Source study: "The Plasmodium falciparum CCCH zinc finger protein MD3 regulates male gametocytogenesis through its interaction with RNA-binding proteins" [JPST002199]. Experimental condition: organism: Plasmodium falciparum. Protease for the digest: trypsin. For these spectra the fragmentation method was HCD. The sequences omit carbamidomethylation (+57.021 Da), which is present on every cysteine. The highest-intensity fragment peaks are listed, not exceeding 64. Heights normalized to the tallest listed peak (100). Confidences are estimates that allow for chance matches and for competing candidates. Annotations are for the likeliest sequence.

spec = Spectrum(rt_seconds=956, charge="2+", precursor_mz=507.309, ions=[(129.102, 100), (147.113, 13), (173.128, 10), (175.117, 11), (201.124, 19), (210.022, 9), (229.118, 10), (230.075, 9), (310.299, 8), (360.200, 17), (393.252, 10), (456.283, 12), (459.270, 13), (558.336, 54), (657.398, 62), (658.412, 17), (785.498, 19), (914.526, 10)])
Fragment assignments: {"175.117": "y1+ +R", "360.200": "y3+ +GQ", "459.270": "y4+ +V", "558.336": "y5+ +V", "657.398": "y6+ +V", "785.498": "y7+ +K", "393.252": "y7++", "914.526": "y8+ +E", "229.118": "b2+ +VE", "456.283": "b4+ +KV", "201.124": "a2+"}
Sequence: VEKVVVGQR
Confidence in the match: 99%
Could also be: none close
Modified residues: none
Matched intensity: 59%
Measured neutral mass: 1012.603 Da
Order taken from the database: G7-Q8